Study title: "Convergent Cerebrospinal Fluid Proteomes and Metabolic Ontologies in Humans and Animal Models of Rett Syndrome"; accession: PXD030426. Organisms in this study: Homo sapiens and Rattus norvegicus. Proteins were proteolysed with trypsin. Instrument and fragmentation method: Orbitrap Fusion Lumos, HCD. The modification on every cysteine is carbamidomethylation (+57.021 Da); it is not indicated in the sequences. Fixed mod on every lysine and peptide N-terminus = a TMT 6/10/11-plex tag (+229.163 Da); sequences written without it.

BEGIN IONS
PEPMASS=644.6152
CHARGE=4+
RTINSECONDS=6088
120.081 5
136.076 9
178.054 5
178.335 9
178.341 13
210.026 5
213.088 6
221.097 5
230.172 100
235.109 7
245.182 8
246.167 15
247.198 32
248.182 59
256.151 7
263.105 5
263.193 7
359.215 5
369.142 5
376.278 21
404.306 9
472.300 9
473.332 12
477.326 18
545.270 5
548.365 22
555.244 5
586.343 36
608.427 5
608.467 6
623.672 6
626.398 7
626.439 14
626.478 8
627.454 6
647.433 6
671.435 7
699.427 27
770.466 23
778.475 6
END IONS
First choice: EINLAPDSSSVVVSGLMVATK, 99%
PTMs: only the fixed ones
Chemical formula: C107[13C]8H197N25[15N]2O36S
Calculated mass: 2574.4344 Da
Precursor mass error: -1.1 ppm
Intensity explained: 50%
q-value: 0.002
Source protein: Fibronectin (FN1, P02751)
Location: 1858-1878
Species: Homo sapiens
Precursor neutral mass: 2574.432 Da
Order not shown by the fragments: P6-L16
Ion assignments: 230.17: whole tag; 586.34: b3; 699.43: b4; 770.47: b5; 548.37: y3; 376.28: y1; 477.33: y2; 472.30: b2; 671.44: a4; 647.43: y4; 778.48: y5; 359.22: b1